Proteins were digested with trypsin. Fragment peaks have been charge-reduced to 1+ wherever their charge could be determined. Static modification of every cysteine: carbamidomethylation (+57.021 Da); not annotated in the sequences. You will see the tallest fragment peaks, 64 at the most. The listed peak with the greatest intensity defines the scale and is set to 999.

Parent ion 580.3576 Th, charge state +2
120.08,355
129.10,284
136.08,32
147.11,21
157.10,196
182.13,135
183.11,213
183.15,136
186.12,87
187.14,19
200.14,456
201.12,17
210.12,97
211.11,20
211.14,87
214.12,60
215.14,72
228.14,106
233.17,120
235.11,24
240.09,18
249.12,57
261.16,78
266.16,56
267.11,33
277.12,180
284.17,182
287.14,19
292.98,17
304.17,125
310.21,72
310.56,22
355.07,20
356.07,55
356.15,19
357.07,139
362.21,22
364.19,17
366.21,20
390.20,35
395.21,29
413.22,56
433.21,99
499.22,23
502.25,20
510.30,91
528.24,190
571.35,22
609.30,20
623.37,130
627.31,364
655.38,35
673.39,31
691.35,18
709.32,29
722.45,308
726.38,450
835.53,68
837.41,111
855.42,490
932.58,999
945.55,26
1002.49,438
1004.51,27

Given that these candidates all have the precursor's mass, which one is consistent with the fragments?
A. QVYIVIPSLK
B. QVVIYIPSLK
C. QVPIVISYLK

C, QVPIVISYLK. Matched fragment ions of the b and y series: 3 for A, 3 for B and 7 for C.

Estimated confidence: firm
Fragment assignments: 129.10 [y1-H2O+], 136.08 [imm. Y], 147.11 [y1+], 200.14 [a2+], 210.12 [b2-H2O+], 211.11 [b2-NH3+], 228.14 [b2+], 310.21 [int VPI], 364.19 [int ISY], 510.30 [y4+], 571.35 [precursor-H2O++], 623.37 [y5+], 673.39 [int PIVISY], 722.45 [y6+], 835.53 [y7+], 932.58 [y8+]